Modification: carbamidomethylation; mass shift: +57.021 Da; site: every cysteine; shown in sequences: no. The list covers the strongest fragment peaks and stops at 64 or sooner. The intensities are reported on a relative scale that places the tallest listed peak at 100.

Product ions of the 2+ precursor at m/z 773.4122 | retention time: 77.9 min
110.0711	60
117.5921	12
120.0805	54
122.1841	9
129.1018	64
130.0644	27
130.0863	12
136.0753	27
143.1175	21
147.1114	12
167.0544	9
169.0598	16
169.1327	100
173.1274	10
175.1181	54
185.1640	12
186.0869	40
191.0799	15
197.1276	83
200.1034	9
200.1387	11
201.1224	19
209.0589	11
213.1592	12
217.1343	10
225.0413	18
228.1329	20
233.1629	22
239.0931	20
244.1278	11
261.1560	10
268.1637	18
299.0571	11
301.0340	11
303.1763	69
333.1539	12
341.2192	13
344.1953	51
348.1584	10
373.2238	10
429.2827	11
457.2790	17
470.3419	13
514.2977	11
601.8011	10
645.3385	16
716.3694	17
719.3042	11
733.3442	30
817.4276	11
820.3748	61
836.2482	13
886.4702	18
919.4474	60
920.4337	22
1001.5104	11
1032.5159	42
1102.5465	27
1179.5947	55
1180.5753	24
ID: GIPVFIVSSVEDQR (high)
Modifications: none | Formula: C69H112N18O22 | Precursor mass error: -6.5 ppm | Backbone bonds with an ion: 8 of 13 | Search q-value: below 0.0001 | Organism: Nitrospira moscoviensis | Neutral mass: 1544.810 Da
Fragment ions:
120.0805: F immonium
143.1175: a(2)
175.1181: y(1)
268.1637: b(3)
303.1763: y(2)
344.1953: int(PVF)
457.2790: int(IPVF)
514.2977: b(5)
733.3442: y(6)
820.3748: y(7)
919.4474: y(8)
1179.5947: y(10)

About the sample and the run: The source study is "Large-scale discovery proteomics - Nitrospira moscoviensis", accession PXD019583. The sample is from Nitrospira moscoviensis. Deep discovery proteomics of the nitrite-oxidizing bacterium Nitrospira moscoviensis grown on nitrite in a membrane bioreactor, to confirm expression of a genome-scale metabolic model. A soluble/whole-cell protein digest was split into 8 high pH reversed-phase fractions, and a membrane protein fraction was digested with five protease schemes; each was injected in duplicate. Conditions of this sample: run type: fraction series; strain: M-1; genome: NZ_CP011801.1; material: cells; medium: NOB mineral salts medium with nitrite; setting: membrane bioreactor, steady state; extract: soluble protein fraction, high pH reversed-phase fractionated; fraction: high pH fraction 6. Peptides were generated by digestion with trypsin. Run on Q Exactive.